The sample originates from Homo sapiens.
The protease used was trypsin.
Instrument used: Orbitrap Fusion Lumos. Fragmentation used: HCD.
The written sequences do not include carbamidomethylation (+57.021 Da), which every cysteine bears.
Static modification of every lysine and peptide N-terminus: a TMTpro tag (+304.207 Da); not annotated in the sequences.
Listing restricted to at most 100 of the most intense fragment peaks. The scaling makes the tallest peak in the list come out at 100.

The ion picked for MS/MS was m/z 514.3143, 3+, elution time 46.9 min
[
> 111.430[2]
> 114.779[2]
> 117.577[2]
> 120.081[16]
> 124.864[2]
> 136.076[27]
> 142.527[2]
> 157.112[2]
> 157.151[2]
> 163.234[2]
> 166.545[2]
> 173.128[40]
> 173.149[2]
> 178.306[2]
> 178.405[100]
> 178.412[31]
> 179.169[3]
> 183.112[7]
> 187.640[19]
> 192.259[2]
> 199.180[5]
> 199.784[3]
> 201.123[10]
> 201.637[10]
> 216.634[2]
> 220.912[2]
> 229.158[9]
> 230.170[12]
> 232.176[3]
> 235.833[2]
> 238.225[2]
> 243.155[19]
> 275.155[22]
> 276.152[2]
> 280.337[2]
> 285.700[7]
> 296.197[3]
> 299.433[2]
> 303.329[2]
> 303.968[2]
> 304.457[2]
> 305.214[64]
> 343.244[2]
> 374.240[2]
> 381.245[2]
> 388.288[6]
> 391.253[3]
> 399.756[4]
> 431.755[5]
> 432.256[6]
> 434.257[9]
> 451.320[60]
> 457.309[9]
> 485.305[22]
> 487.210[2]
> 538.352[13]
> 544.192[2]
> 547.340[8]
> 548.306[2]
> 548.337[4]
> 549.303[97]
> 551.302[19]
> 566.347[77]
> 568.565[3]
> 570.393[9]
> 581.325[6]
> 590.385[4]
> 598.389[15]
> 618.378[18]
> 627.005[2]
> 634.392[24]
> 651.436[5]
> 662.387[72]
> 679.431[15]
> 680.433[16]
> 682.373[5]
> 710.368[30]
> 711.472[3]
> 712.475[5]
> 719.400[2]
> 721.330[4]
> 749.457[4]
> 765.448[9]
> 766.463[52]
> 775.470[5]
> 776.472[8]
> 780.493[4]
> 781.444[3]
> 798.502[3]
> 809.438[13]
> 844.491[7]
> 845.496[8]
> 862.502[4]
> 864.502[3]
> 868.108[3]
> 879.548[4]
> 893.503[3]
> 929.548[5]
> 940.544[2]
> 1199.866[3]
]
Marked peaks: y1 at 451.320 | y2 at 566.347 | y3 at 679.431 | y4 at 766.463 | y5 at 879.548 | b2 at 549.303 | b3 at 662.387 | b4 at 775.470 | b5 at 862.502 | y2-H2O at 548.337 | b2-CH4SO at 485.305 | b3-CH4SO at 598.389 | b4-CH4SO at 711.472 | b5-CH4SO at 798.502 | b5-H2O at 844.491 | a3 at 634.392 | cleaved tag at 305.214
Sequences that fit:
1. PM(+15.99)LISLDK (98%)
Calculated monoisotopic mass: 1539.9191 Da
Mass error: +1.2 ppm
Cleavages seen: 6 of 7
Source protein: Cation-independent mannose-6-phosphate receptor (IGF2R, P11717)
Position in protein: 1624-1631
Species: Homo sapiens
Residues the ladder does not order: P1-M2